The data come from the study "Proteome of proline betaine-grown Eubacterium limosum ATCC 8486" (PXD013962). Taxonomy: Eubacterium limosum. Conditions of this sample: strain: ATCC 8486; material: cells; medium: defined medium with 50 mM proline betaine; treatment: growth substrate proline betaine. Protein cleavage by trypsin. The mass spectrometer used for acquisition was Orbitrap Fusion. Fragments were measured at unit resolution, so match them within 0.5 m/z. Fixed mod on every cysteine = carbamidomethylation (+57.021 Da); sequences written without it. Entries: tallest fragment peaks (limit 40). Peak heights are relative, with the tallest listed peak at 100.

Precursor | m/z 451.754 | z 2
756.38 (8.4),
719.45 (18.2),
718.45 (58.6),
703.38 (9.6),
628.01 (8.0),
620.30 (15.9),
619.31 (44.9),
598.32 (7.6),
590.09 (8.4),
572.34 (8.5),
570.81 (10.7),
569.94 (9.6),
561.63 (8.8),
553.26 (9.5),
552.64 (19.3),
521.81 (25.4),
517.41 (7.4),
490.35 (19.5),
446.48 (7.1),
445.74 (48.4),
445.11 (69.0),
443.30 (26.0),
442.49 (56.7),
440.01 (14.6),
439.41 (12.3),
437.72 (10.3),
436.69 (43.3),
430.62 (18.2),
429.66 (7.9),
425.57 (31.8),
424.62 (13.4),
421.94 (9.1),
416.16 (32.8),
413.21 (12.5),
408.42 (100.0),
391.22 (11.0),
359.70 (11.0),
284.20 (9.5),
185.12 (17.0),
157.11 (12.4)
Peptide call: SPVEVMIK 99%
Modifications: none
Molecular formula: C40H71N9O12S
Matched intensity: 45%
Backbone bonds with an ion: 6 of 7
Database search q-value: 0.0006
Labelled peaks: 157.11 = a2, 185.12 = b2, 284.20 = b3, 359.70 = y6++, 391.22 = y3, 408.42 = y7++, 413.21 = b4, 442.49 = parent-H2O++, 490.35 = y4, 619.31 = y5, 620.30 = y5 isotope, 718.45 = y6, 719.45 = y6 isotope, 756.38 = b7